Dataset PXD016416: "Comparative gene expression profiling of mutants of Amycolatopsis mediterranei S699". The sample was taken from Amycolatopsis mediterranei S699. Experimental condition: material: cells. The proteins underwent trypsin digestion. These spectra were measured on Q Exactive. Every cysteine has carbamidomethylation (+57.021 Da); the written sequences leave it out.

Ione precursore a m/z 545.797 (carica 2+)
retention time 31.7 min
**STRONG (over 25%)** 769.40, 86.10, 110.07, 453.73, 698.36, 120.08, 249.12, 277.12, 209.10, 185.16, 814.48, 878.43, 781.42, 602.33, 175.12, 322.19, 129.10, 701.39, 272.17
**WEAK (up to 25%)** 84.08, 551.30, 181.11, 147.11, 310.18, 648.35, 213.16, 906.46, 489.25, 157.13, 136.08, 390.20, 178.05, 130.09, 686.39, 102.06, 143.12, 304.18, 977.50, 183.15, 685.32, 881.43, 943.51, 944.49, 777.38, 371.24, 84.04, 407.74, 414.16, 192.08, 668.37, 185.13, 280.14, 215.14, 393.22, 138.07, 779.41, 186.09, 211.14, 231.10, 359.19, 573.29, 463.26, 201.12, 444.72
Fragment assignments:
| m/z | ion |
|---|---|
| 86.10 | imm. L/I |
| 110.07 | imm. H |
| 120.08 | imm. F |
| 136.08 | imm. Y |
| 157.13 | a2 |
| 175.12 | y1 |
| 181.11 | AH-CO internal |
| 185.13 | b2 |
| 209.10 | AH internal |
| 280.14 | AHA internal |
| 304.18 | b3-H2O |
| 322.19 | b3 |
| 393.22 | b4 |
| 453.73 | y7 2+ |
| 489.25 | y8 2+ |
| 551.30 | y4 |
| 698.36 | y5 |
| 769.40 | y6 |
| 906.46 | y7 |
Leading candidate: IAHAFYNVR
Confidence: 90%
Alternatives: n/a
Modified residues: none
Molecular formula: C51H75N15O12
Theoretical neutral mass: 1089.5720 Da
Explained intensity: 50%
Bonds covered: 6 of 8
From protein: thioredoxin-dependent peroxiredoxin (RAM_39565, A0A9R0UD11)
Position in protein: 133-141
Taxon: Amycolatopsis mediterranei
Observed mass: 1089.579 Da
Residues whose order the peaks leave open: Y6-V8
Looks chimeric with: FELVSRPDK (2+, m/z 545.80): y1 147.11, b2 277.12, y3 359.19, b3 390.20, y5 602.33, y6 701.39, y7 814.48